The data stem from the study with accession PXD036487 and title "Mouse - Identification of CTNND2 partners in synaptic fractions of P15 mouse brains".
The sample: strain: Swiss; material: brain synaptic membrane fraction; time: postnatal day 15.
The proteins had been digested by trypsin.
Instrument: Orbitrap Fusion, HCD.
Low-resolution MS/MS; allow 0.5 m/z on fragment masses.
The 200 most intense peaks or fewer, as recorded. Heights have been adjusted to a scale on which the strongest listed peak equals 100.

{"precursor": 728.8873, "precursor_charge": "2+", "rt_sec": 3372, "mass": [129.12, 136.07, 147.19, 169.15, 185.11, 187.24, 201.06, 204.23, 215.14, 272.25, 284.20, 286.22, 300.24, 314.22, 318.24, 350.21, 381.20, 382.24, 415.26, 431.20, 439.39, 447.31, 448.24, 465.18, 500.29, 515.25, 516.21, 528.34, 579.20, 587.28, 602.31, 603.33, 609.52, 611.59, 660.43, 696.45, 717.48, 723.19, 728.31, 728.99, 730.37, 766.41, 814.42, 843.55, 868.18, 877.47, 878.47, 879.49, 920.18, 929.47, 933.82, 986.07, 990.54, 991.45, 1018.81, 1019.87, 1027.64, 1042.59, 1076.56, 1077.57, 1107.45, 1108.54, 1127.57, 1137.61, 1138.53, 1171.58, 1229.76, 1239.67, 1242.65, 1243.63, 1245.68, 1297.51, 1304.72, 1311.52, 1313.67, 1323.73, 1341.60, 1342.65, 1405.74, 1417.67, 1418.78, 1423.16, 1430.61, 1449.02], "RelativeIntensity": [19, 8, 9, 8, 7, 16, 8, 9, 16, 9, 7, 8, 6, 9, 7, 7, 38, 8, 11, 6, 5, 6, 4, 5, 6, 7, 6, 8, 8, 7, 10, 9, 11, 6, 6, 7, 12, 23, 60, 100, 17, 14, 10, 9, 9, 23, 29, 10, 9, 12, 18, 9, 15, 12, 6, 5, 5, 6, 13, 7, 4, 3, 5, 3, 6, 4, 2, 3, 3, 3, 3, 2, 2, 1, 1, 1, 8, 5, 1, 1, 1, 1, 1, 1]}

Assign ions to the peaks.
ion	m/z
y3 +PAP	284.20
y4 +P	381.20
y8	766.41
y9 +Y	929.47
y10 +L	1042.59
y11 +E	1171.58
y12 +A	1242.65
b2 +TL	215.14
b3 +A	286.22
b4 +E	415.26
b5 +L	528.34
b10	1076.56
b11++ +P	587.28
b13 +PA	1341.60
y2-H2O	169.15
b13-H2O	1323.73
a5	500.29
a13	1313.67
a2 or y2	187.24
immonium Y	136.07
y4 M+1	382.24
b10 M+1	1077.57
y12 M+1	1243.63
b13 M+1	1342.65

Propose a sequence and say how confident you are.
#1 TLAELYGAKEPPAP - high, 99%

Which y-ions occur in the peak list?
y3, y4, y8, y9, y10, y11 and y12.

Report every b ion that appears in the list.
b2, b3, b4, b5, b10, b11 and b13.